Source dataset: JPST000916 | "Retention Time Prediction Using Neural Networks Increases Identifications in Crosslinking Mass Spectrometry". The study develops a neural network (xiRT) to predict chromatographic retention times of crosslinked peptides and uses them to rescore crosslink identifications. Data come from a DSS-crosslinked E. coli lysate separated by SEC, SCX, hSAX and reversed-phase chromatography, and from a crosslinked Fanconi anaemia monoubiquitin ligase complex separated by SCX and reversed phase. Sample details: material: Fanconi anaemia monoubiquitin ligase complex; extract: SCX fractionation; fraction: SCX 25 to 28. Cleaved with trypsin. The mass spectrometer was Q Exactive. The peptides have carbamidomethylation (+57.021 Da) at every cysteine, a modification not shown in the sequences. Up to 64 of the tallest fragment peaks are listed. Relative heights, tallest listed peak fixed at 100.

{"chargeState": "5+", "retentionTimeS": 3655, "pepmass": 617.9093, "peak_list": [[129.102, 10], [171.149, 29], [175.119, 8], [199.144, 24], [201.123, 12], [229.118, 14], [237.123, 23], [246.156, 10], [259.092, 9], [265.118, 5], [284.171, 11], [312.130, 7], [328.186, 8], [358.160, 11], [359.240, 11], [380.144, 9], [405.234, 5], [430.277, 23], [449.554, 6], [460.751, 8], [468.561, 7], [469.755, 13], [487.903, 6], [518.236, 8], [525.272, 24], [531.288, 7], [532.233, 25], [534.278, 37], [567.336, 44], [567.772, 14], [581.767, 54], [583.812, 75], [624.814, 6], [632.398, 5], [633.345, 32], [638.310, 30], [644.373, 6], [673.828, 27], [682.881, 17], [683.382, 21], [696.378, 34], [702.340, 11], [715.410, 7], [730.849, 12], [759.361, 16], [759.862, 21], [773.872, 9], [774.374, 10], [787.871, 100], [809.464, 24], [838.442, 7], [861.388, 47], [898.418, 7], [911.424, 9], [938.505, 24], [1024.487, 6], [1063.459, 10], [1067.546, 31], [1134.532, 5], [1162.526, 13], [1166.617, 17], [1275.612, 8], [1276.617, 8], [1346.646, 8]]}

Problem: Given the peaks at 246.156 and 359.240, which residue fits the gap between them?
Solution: Here the gap is 113.084, a match for leucine or isoleucine (L/I) with its residue mass of 113.084.

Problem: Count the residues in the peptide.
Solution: 29 residues.

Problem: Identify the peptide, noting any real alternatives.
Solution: TYDAHRDGFVIAGGGGM(ox)VVVEELEHALAR (high)

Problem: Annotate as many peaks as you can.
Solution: 171.149 -> internal VV-CO | 175.119 -> y1 | 199.144 -> internal VV | 201.123 -> internal VE-CO | 229.118 -> internal VE | 237.123 -> a2 | 246.156 -> y2 | 259.092 -> internal EE | 265.118 -> b2 | 284.171 -> y5^2+ | 328.186 -> internal VVE | 358.160 -> internal VEE | 359.240 -> y3 | 380.144 -> b3 | 405.234 -> y7^2+ | 430.277 -> y4 | 449.554 -> b12^3+ | 460.751 -> y8-H2O^2+ | 468.561 -> b13^3+ | 469.755 -> y8^2+ | 525.272 -> y9-H2O^2+ | 532.233 -> b9^2+ | 534.278 -> y9^2+ | 567.336 -> y5 | 581.767 -> b10^2+ | 583.812 -> y10^2+ | 633.345 -> y11^2+ | 638.310 -> b11^2+ | 673.828 -> b12^2+ | 682.881 -> y12^2+ | 683.382 -> y12^2+ 13C | 696.378 -> y6 | 702.340 -> b13^2+ | 730.849 -> b14^2+ | 759.361 -> b15^2+ | 759.862 -> b15^2+ 13C | 787.871 -> b16^2+ | 809.464 -> y7 | 861.388 -> b17^2+ | 938.505 -> y8 | 1063.459 -> b9 | 1067.546 -> y9 | 1134.532 -> a10 | 1162.526 -> b10 | 1166.617 -> y10 | 1275.612 -> b11 | 1276.617 -> b11 13C | 1346.646 -> b12